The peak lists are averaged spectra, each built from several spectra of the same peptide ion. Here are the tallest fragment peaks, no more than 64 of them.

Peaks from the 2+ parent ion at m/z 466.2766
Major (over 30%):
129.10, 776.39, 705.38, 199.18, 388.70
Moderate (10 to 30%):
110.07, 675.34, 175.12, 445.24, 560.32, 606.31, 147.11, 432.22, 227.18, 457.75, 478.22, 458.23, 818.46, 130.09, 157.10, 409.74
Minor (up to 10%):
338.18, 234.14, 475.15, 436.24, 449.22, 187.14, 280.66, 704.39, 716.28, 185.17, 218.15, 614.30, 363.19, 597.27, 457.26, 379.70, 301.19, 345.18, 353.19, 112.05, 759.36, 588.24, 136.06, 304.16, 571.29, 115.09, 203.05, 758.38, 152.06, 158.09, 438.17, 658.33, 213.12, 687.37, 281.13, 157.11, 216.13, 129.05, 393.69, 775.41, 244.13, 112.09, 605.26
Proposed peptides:
* ILVKDESK | very strong
Modifications: none; Elemental formula: C41H74N10O14; Theoretical neutral mass: 930.5386 Da; Share of listed intensity explained: 41%; Protein's organism: Escherichia coli
Ion assignments: {"129.10": "y1-H2O", "130.09": "y1-NH3", "147.11": "y1", "199.18": "a2", "216.13": "y2-H2O", "227.18": "b2", "234.14": "y2", "345.18": "y3-H2O", "353.19": "y6^2", "363.19": "y3", "409.74": "y7^2", "478.22": "y4", "606.31": "y5", "687.37": "y6-H2O", "705.38": "y6", "818.46": "y7"}

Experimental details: Biological source: Escherichia coli. Spectra were acquired by HCD fragmentation.